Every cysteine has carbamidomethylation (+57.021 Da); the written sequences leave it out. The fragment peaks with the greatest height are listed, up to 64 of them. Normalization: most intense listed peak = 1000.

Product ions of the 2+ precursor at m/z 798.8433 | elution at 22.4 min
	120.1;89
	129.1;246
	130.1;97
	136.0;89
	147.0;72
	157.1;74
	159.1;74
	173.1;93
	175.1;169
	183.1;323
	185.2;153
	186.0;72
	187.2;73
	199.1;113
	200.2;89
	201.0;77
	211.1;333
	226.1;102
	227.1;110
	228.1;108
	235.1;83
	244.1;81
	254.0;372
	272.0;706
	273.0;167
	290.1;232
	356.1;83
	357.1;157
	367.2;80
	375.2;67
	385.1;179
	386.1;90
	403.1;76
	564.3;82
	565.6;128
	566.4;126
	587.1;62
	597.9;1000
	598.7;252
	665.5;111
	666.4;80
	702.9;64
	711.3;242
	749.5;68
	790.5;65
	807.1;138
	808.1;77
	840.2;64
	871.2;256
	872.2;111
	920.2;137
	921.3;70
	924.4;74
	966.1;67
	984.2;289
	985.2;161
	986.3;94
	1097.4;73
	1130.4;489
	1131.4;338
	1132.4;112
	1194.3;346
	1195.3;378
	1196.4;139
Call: DSSIPIICM[Oxidation]CNDR
Match probability: 0.98
Chemical formula: C62H105N19O24S3; Calculated monoisotopic mass: 1595.6742 Da; Matched intensity: 40%; Bonds covered: 7 of 12; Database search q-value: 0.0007; Source protein: Replication factor C subunit 1 (Gnf1, P35600); Species: Drosophila melanogaster; Precursor neutral mass: 1595.672 Da; Residues the ladder does not order: D1-I4, C10-D12
Assigned peaks:
y1-H2O 157.1
y1 175.1
b2-H2O 185.2
b3-H2O 272.0
b3 or y2 290.1
a4 375.2
b4-H2O 385.1
b4 403.1
y4 564.3
y9++ 597.9
y5 711.3
y6 871.2
y6 iso1 872.2
y7 984.2
y7 iso1 985.2
y8 1097.4
y9 1194.3

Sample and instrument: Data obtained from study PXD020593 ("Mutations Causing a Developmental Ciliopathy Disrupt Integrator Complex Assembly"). The study's record names Drosophila melanogaster and Homo sapiens. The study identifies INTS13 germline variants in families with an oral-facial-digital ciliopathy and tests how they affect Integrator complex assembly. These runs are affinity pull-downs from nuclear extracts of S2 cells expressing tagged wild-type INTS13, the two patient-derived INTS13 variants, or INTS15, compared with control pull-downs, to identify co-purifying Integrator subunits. Digestion was done with trypsin. The mass spectrometer was Orbitrap Fusion. Expect fragment mass errors of up to 0.5 m/z.